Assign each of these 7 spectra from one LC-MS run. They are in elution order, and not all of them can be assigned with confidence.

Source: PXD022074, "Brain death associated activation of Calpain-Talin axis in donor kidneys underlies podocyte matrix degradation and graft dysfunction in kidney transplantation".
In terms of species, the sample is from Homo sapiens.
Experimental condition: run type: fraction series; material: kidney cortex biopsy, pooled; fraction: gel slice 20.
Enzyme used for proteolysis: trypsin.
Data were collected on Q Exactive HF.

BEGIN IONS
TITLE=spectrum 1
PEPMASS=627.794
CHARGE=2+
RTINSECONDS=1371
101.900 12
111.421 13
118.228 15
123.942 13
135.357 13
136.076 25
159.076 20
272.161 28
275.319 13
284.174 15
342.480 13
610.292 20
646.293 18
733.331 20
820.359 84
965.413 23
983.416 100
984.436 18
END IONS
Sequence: TGIYSSTSC[+71.0371]HK
Probability correct: 0.70
Interpreted peaks: {"immonium Y": 136.076, "b2": 159.076, "b3": 272.161, "y2": 284.174, "y5": 646.293, "y6": 733.331, "y7": 820.359, "y8-18": 965.413, "y8": 983.416}

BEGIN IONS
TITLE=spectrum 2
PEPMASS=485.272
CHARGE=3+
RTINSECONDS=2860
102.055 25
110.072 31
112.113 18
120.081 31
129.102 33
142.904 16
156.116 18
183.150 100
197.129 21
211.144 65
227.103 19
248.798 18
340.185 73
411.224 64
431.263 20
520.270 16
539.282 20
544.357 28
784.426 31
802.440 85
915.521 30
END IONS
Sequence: [+26.0157]-LAEAQIEELRQK
Probability correct: 0.90
Matched intensity: 75% | Bond coverage: 6 of 11
Interpreted peaks: {"immonium E": 102.055, "a1": 112.113, "y1-18": 129.102, "a2": 183.150, "b2": 211.144, "b3": 340.185, "b4": 411.224, "b5": 539.282, "y4": 544.357, "y6-18": 784.426, "y6": 802.440, "y7": 915.521}

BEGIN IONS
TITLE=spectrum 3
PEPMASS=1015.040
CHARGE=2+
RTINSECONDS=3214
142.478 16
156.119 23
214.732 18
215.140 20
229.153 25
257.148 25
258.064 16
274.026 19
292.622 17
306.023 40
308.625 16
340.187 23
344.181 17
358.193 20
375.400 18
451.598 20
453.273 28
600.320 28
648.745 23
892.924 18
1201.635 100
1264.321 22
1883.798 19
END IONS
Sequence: [+42.0106]-TITLEVEPSDTIENVKAK
Probability correct: 0.35
Interpreted peaks: {"internal IT": 215.140, "a2": 229.153, "b2": 257.148, "b3-18": 340.187, "internal TLE": 344.181, "b3": 358.193, "b4-18": 453.273, "b5": 600.320, "y11": 1201.635}

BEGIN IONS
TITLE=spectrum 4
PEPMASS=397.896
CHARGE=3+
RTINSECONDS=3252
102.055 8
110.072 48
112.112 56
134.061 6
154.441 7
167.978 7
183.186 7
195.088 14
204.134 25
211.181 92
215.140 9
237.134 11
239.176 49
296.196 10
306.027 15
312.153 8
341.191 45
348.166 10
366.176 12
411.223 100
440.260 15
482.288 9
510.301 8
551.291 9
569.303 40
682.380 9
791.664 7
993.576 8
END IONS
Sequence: [+26.0157]-VLGDVIEVHGK
Probability correct: 0.90
Matched intensity: 77% | Bond coverage: 8 of 10
Interpreted peaks: {"immonium E": 102.055, "immonium H": 110.072, "internal HG": 195.088, "y2": 204.134, "a2": 211.181, "internal VH": 237.134, "b2": 239.176, "b3": 296.196, "y3": 341.191, "internal EVH-18": 348.166, "internal EVH": 366.176, "b4": 411.223, "y4": 440.260, "y5-18": 551.291, "y5": 569.303, "y6": 682.380}

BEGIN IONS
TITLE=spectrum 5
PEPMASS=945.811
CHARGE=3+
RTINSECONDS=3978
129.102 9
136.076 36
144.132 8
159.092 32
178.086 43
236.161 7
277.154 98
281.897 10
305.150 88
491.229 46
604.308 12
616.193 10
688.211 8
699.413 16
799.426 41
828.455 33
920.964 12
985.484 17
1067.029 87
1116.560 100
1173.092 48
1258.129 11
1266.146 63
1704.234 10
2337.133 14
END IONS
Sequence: [+42.0106]-YVWLVYEQDRPLKC[+57.0215]DEPILSNR
Probability correct: 0.35
Interpreted peaks: {"immonium Y": 136.076, "immonium W": 159.092, "a1": 178.086, "a2": 277.154, "b2": 305.150, "b3": 491.229, "b4": 604.308, "y6": 699.413, "y13(2+)": 799.426, "y7": 828.455, "y15(2+)": 920.964, "y16(2+)": 985.484, "y17(2+)": 1067.029, "y18(2+)": 1116.560, "y19(2+)": 1173.092, "y20(2+)": 1266.146}

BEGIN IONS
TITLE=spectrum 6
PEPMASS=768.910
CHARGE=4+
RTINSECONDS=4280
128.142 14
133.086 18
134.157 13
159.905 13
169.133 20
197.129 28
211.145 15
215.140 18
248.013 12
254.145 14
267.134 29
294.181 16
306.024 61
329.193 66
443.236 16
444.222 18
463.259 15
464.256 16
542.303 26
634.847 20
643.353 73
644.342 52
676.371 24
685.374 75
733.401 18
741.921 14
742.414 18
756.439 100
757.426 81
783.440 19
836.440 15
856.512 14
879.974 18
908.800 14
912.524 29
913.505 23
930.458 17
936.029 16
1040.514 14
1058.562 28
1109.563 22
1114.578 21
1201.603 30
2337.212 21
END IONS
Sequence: no peptide assigned

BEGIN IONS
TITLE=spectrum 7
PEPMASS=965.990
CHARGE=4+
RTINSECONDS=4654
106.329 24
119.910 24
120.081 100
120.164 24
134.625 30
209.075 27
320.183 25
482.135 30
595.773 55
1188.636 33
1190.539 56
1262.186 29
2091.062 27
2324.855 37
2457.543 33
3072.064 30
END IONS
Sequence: EDFQRIPELAINPLGDRIINAFFPEGEDQVNFR via the M+1 peak
Probability correct: 0.60
Interpreted peaks: {"immonium F": 120.081, "y10(2+)": 595.773, "b21(2+)": 1188.636, "y10": 1190.539, "b22(2+)": 1262.186}